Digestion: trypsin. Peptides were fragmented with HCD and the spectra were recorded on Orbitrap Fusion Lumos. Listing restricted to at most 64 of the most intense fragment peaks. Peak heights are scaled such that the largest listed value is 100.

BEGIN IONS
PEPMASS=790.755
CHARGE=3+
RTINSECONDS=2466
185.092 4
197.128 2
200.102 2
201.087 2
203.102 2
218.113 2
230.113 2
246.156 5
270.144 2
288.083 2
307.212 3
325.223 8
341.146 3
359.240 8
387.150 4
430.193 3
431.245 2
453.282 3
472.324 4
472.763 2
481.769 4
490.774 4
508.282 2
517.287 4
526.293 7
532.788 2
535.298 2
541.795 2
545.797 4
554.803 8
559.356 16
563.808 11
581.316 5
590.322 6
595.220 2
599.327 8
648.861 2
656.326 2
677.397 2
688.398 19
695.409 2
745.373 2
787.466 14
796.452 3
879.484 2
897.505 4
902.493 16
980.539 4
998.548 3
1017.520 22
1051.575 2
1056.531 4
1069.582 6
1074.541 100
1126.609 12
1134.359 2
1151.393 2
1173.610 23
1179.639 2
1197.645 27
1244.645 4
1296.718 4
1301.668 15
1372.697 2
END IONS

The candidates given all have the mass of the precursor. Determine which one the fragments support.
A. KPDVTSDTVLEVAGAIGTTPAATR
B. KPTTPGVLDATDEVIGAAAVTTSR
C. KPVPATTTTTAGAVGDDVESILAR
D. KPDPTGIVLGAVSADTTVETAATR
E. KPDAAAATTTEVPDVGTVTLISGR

The answer is C. Matched b and y ions stand at 1 for A, 2 for B, 26 for C, 1 for D and 0 for E.

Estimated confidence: 99%
Peak identities: 1074.541 -> y_10, 1197.645 -> b_13, 1173.610 -> y_11, 1017.520 -> y_9, 688.398 -> y_6, 559.356 -> y_5, 902.493 -> y_8, 1301.668 -> y_13, 787.466 -> y_7, 1126.609 -> b_12, 563.808 -> b_12++, 554.803 -> b_12-H2O++, 359.240 -> y_3, 325.223 -> b_3, 599.327 -> b_13++, 526.293 -> b_11-H2O++, 590.322 -> b_13-H2O++, 1069.582 -> b_11, 246.156 -> y_2, 387.150 -> internal-VGDD, 490.774 -> b_10-H2O++, 897.505 -> b_9, 980.539 -> b_10-H2O, 1296.718 -> b_14, 1056.531 -> y_10-H2O, 472.324 -> y_4, 185.092 -> internal-TT-H2O, 1244.645 -> y_12, 998.548 -> b_10, 796.452 -> b_8, 307.212 -> b_3-H2O, 200.102 -> internal-AGA, 1179.639 -> b_13-H2O, 230.113 -> internal-TAG, 288.083 -> internal-GDD, 1372.697 -> y_14, 197.128 -> internal-PV, 203.102 -> internal-TT, 535.298 -> b_11++, 270.144 -> internal-PAT, 879.484 -> b_9-H2O, 677.397 -> b_7-H2O, 695.409 -> b_7, 1051.575 -> b_11-H2O, 648.861 -> b_14++